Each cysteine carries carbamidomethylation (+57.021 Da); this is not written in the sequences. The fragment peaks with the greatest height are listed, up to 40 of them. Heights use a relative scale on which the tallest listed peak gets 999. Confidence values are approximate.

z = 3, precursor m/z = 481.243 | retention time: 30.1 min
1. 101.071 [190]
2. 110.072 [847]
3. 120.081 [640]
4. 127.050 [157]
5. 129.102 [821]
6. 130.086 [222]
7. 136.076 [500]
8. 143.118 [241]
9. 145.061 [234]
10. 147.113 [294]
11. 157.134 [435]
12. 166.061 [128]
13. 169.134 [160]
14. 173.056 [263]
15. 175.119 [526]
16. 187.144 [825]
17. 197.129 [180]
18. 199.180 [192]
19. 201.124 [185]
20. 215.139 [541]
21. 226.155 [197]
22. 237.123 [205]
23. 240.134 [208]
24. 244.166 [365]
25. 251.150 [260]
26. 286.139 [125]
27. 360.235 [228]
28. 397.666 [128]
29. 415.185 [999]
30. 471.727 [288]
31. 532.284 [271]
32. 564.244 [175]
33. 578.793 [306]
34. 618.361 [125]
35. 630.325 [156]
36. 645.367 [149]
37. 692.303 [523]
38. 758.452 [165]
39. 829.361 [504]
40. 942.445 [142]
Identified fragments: 175.119 y1 +R | 564.244 y4 +EME | 692.303 y5 +Q | 829.361 y6 +H | 415.185 y6++ | 942.445 y7 +I | 471.727 y7++ | 578.793 y9++ +TL | 173.056 b2 +DG | 286.139 b3 +L | 145.061 a2 | 101.071 imm(Q) | 110.072 imm(H)
Top hit: DGLTLIHQEMER
Probability correct: 99%
Runners-up: none close
Mods: none; Share of listed intensity explained: 39%; Bond coverage: 7 of 11; Source protein: DNA-damage-inducible protein I (DinI) (VSAL_I1396, B6EKQ8); Organism: Aliivibrio salmonicida; Neutral mass: 1440.707 Da; Order taken from the database: D1-G2, T4-L5, E9-E11

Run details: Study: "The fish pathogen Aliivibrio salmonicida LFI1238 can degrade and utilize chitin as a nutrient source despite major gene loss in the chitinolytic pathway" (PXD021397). Species: Aliivibrio salmonicida LFI1238. Conditions of this sample: strain: LFI1238; medium: minimal medium with 1% beta-chitin as sole carbon source; time: mid-exponential phase. Protein digestion was performed with trypsin. These are HCD spectra acquired on Q Exactive.